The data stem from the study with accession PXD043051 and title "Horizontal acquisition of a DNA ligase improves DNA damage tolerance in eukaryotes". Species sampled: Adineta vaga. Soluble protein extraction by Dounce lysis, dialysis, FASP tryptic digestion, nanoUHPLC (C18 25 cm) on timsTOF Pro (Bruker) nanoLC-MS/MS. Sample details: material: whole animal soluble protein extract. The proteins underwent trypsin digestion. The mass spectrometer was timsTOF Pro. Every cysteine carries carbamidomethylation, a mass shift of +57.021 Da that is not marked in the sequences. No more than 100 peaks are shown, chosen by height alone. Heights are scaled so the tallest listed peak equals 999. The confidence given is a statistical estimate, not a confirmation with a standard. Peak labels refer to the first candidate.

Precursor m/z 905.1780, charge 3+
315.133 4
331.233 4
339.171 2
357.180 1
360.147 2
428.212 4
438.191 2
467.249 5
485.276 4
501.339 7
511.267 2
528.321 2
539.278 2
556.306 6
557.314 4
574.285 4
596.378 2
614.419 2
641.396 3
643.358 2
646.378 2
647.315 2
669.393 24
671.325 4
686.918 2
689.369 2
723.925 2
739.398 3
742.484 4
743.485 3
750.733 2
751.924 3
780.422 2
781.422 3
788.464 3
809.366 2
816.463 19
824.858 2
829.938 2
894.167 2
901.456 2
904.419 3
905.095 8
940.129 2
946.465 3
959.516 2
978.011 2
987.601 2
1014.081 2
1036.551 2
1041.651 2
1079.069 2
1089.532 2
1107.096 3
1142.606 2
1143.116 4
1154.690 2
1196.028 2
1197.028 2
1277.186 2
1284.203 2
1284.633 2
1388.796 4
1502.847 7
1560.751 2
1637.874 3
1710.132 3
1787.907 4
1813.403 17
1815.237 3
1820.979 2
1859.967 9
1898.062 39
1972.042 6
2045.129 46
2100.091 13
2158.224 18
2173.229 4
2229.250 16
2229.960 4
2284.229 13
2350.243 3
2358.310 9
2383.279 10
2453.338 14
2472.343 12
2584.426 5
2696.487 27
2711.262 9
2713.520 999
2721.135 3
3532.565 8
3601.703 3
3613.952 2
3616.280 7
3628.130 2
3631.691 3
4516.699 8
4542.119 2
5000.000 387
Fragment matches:
- 331.233: y3 +ALK
- 501.339: y5 +AV
- 614.419: y6 +I
- 742.484: y8 +GA
- 1154.690: y12
- 646.378: y13++ +H
- 1388.796: y14 +P
- 1502.847: y16 +GG
- 751.924: y16++
- 1898.062: y20
- 2045.129: y21 +F
- 2158.224: y22 +I
- 2229.250: y23 +A
- 2358.310: y24 +E
- 2472.343: y25 +N
- 485.276: b4
- 556.306: b5 +A
- 669.393: b6 +I
- 816.463: b7 +F
- 780.422: b15++
- 1787.907: b17 +NN
- 1972.042: b19 +AI
- 2100.091: b21 +GA
- 1107.096: b22++ +I
- 2284.229: b23 +A
- 1142.606: b23++
- 2383.279: b24 +V
- 1284.203: b26++ +AL
- 539.278: b5-NH3
- 978.011: b19-NH3++
- 641.396: a6
- 788.464: a7
- 2713.520: prec
- 557.314: b5 isotope
- 743.485: y8 isotope
- 1143.116: b23++ isotope
Proposed peptide: KINEAIFPGLQGGPHNNAIGAIAVALK
Match confidence: 90%
Other contenders: none found
Modified residues: none; Cleavages seen: 17 of 26; Observed mass: 2712.512 Da